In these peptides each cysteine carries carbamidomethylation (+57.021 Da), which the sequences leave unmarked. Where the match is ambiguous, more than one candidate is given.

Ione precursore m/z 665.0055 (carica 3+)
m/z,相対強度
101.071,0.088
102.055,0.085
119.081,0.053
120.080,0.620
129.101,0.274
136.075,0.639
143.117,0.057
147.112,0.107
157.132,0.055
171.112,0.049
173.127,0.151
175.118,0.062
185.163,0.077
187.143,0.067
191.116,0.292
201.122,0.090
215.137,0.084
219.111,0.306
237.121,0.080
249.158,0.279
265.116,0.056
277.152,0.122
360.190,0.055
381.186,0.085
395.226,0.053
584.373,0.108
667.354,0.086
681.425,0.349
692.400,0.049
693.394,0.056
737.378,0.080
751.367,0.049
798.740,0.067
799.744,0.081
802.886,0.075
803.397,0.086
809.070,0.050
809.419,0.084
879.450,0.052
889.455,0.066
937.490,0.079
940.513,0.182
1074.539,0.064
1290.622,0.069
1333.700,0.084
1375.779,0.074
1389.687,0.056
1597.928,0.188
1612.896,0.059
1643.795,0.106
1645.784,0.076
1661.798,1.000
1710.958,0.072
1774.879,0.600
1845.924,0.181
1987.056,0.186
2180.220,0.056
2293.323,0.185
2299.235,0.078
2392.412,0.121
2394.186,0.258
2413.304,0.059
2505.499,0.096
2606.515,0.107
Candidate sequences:
1. FAIGSQVSEHSIVQDFTK (confidence 99%)
PTMs: none
Elemental formula: C89H137N23O29
Calculated monoisotopic mass: 1991.9953 Da
Precursor error: -0.3 ppm
Matched intensity: 49%
Cleavages seen: 11 of 17
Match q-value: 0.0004
From protein: DNA replication licensing factor MCM5 (Mcm5, P49718)
Organism: Mus musculus
Precursor neutral mass: 1991.995 Da
Fragment matches:
- 101.07: imm(Q)
- 102.06: imm(E)
- 120.08: imm(F)
- 129.10: y1-H2O
- 143.12: internal-IG-CO
- 147.11: y1
- 171.11: internal-IG
- 173.13: internal-SI-CO
- 191.12: a2
- 201.12: internal-SI
- 219.11: b2
- 360.19: y6-H2O++
- 395.23: y3
- 737.38: y6
- 802.89: y14++
- 937.49: y8
- 1074.54: y9
- 1290.62: y11
- 1389.69: y12
- 1643.80: y15-H2O
- 1661.80: y15
- 1774.88: y16
- 1845.92: y17

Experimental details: The study covers Homo sapiens and Mus musculus. Sample details: method: HCD, Orbitrap MS/MS peak list (MaxQuant). The enzyme used for digestion was trypsin. Multiply charged fragments may be listed at their singly charged m/z, since the data were charge-deconvoluted.